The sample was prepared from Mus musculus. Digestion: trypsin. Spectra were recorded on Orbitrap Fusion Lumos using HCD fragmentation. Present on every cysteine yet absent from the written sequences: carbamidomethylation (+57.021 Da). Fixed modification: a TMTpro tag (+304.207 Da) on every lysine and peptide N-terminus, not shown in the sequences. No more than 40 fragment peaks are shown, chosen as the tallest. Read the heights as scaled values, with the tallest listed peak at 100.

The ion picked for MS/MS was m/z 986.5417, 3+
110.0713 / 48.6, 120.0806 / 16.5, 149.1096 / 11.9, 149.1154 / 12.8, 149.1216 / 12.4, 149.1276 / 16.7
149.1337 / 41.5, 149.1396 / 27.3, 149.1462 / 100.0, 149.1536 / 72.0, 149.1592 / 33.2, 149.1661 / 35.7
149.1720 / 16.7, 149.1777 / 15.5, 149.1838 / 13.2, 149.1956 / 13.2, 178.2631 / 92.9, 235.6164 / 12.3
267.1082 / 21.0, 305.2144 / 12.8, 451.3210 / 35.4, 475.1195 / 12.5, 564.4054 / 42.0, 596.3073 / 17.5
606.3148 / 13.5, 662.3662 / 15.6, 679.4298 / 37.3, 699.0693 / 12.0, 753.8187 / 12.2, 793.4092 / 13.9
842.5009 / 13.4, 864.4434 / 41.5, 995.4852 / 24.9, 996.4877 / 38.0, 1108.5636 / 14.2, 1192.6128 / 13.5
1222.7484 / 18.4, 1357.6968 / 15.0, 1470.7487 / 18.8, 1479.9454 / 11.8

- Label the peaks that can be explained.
  m/z 451.3210: y1+ +K
m/z 564.4054: y2+ +L
m/z 679.4298: y3+ +N[+0.9840]
m/z 842.5009: y4+ +Y
m/z 1222.7484: y8+
m/z 662.3662: b3+ +IED
m/z 793.4092: b4+ +M
m/z 864.4434: b5+ +A
m/z 995.4852: b6+ +M
m/z 1108.5636: b7+ +L
m/z 110.0713: immonium H
m/z 120.0806: immonium F
m/z 305.2144: whole tag

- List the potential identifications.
  IEDMAMLTFLHEPAVLYN[+0.9840]LK - secure, 99%